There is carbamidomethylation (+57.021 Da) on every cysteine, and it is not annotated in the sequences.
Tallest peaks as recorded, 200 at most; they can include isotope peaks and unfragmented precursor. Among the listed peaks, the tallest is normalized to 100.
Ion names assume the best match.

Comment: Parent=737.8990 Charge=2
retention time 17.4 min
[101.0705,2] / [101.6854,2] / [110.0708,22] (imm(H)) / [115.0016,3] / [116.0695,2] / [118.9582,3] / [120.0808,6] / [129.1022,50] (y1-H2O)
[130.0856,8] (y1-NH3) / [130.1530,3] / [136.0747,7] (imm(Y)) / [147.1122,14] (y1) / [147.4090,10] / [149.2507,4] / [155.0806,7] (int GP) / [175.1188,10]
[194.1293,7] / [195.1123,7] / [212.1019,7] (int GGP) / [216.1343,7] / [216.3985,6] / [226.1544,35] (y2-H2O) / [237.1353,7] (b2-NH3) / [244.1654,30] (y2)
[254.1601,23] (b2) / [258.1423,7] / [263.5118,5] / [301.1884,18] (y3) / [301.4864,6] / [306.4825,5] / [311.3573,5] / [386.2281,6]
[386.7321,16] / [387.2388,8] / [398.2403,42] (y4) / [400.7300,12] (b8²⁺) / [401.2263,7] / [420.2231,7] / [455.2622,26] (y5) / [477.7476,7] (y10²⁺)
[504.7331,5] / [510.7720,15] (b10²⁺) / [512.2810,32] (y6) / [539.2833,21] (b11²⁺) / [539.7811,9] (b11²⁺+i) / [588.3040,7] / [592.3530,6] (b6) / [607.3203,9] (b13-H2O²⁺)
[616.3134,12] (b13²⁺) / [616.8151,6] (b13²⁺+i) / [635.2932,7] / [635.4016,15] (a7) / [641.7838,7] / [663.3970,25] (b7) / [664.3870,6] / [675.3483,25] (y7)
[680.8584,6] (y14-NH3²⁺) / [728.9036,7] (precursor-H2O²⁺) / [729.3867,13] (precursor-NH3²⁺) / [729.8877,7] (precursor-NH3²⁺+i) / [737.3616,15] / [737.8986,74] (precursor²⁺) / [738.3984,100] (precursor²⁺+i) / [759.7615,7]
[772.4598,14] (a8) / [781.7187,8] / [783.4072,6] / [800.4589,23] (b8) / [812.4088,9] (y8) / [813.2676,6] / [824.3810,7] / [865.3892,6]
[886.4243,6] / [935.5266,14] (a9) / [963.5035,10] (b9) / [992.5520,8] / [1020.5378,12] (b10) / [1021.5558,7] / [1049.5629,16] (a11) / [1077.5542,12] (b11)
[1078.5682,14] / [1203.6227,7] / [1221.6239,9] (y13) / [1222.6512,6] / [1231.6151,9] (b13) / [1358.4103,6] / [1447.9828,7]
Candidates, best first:
1) PRGPIAAHYGGPGPK (99%)
Mods: none
Formula: C67H103N21O17
Theoretical neutral mass: 1473.7841 Da
Precursor mass error: -0.4 ppm
Backbone bonds with an ion: 11 of 14
Measured neutral mass: 1473.783 Da

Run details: For these spectra the fragmentation method was HCD. These are synthetic peptides, not a digest.